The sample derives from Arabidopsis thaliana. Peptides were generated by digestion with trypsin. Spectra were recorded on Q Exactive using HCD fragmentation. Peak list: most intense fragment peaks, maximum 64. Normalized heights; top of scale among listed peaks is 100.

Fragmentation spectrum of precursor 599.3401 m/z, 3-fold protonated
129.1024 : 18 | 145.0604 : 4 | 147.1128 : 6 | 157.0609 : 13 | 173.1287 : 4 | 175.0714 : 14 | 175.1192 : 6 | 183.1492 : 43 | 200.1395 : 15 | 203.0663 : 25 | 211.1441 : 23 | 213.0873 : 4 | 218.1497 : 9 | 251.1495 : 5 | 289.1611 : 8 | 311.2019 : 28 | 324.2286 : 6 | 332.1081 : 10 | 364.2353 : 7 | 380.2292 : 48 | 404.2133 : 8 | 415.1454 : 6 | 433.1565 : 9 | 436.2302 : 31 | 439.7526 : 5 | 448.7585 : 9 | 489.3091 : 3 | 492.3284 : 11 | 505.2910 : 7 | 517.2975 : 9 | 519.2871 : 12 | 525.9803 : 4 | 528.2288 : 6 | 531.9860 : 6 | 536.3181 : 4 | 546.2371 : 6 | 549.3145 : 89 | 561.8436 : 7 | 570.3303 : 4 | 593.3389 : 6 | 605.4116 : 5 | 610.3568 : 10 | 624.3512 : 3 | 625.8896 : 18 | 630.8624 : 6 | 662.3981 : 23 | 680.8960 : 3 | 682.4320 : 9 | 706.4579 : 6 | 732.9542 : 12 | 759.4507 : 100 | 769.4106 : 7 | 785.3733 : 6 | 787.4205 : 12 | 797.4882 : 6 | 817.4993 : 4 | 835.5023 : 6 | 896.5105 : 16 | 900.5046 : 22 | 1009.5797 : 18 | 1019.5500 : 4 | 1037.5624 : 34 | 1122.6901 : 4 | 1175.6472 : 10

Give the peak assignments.
175.1192 y1, 289.1611 y3, 436.2302 y4, 549.3145 y5, 662.3981 y6, 759.4507 y7, 380.2292 y7 2+, 896.5105 y8, 448.7585 y8 2+, 561.8436 y10 2+, 625.8896 y11 2+, 682.4320 y12 2+, 732.9542 y13 2+, 531.9860 y14 3+, 570.3303 y15 3+, 203.0663 b2, 332.1081 b3, 433.1565 b4, 546.2371 b5, 787.4205 b7, 900.5046 b8, 1037.5624 b9, 519.2871 b9 2+, 624.3512 b11 2+, 680.8960 b12 2+, 415.1454 b4-H2O, 528.2288 b5-H2O, 769.4106 b7-H2O, 1019.5500 b9-H2O, 175.0714 a2, 593.3389 precursor-H2O 3+, 183.1492 int(PI-CO), 211.1441 int(PI), 251.1495 int(LH), 324.2286 int(PIL), 364.2353 int(LLH), 492.3284 int(KLLH)

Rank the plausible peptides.
SDETLKLLHPILFGGR
P(correct): 99%